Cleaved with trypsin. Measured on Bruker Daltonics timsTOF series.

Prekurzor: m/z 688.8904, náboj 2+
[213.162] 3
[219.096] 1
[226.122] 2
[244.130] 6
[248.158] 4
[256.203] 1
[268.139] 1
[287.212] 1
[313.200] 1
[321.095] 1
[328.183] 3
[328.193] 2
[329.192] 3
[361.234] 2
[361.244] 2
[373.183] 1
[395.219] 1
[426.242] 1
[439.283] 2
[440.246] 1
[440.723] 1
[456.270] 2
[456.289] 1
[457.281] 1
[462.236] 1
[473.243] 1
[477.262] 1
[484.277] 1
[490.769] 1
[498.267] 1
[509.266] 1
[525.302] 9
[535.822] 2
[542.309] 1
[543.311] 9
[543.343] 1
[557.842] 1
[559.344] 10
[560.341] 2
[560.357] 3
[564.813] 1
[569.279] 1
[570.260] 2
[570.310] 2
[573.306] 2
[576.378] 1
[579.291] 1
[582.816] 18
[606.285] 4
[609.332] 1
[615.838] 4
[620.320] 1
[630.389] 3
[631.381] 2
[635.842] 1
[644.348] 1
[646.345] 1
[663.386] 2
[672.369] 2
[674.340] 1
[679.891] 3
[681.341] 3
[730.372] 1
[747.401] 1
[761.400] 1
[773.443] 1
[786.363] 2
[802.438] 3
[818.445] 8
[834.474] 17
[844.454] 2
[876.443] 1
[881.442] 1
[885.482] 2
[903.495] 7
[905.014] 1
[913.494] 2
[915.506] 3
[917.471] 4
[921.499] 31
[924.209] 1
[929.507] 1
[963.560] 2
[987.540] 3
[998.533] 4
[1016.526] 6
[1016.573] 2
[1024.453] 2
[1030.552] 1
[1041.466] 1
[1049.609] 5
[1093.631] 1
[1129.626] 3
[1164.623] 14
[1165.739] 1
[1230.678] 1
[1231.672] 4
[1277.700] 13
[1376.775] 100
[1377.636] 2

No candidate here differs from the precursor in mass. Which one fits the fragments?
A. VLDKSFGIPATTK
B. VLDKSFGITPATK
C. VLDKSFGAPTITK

C. Matched b and y ion counts: 17 for A, 17 for B and 22 for C.

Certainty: secure, 99%
Interpreted peaks:
- 213.162: b2
- 244.130: DK internal
- 248.158: y2
- 328.183: b3
- 361.244: y3
- 456.289: b4
- 525.302: y10(2+)
- 542.309: y5-NH3
- 543.311: b5
- 559.344: y5
- 582.816: y11(2+)
- 615.838: b12(2+)
- 630.389: y6
- 672.369: b6-H2O
- 679.891: precursor-H2O(2+)
- 730.372: b7-NH3
- 747.401: b7
- 818.445: b8
- 834.474: y8
- 903.495: y9-H2O
- 915.506: b9
- 921.499: y9
- 998.533: b10-H2O
- 1016.526: b10
- 1049.609: y10
- 1129.626: b11
- 1164.623: y11
- 1230.678: b12
- 1277.700: y12
- 1376.775: precursor